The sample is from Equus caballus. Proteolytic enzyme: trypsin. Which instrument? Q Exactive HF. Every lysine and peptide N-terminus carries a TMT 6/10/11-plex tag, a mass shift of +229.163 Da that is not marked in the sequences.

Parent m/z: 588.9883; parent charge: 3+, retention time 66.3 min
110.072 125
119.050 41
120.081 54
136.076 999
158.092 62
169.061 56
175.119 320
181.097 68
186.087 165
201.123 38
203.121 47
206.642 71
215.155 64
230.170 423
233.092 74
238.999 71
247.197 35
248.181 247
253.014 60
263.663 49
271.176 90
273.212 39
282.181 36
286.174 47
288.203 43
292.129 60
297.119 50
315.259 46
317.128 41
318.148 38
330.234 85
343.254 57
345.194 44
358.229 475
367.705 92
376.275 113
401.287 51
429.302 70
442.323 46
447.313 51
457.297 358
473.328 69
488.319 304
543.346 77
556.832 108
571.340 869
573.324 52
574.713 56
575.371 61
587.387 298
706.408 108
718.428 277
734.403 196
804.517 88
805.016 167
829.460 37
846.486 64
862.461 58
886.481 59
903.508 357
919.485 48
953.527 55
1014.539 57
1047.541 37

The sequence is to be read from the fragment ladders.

Taking the precursor at m/z 588.9883 with its charge of 3+, we get a neutral mass of 1763.943 Da.

y series from the C-terminal end, starting value H2O + H+ (19.018):
y1 175.119: +156.101 = R
y2 288.203: +113.084 = L/I
y3 401.287: +113.084 = L/I
y4 488.319: +87.032 = S
y5 587.387: +99.068 = V
y6 718.428: +131.041 = M
y7 846.486: +128.058 = Q
y8 903.508: +57.022 = G
Beyond the last y ion, up to the whole peptide (MH+): 861.44 = unidentified residues

b series, read from the N-terminus, beginning at a proton (1.007):
b1 358.229: +357.222 = Q with the terminal +229.16
b2 457.297: +99.068 = V
b3 571.340: +114.043 = N
b4 734.403: +163.063 = Y
b5 862.461: +128.058 = Q
b6 919.485: +57.024 = G
b7 1047.541: +128.056 = Q

Spectrum assigned to QVNYQGQMVSLIR (calc. 1763.956 Da). Telling L from I takes more than these masses.

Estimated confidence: 99%
Peak assignments:
175.119,y_1
288.203,y_2
401.287,y_3
488.319,y_4
587.387,y_5
718.428,y_6
846.486,y_7
903.508,y_8
358.229,b_1
457.297,b_2
571.340,b_3
734.403,b_4
862.461,b_5
919.485,b_6
1047.541,b_7
158.092,y_1-NH3
271.176,y_2-NH3
829.460,y_7-NH3
886.481,y_8-NH3
1014.539,y_9-NH3
330.234,a_1
429.302,a_2
543.346,a_3
706.408,a_4
186.087,int QG
201.123,int SL
292.129,int YQ
317.128,int GQM
318.148,int MVS
136.076,Imm-Y
230.170,cleaved tag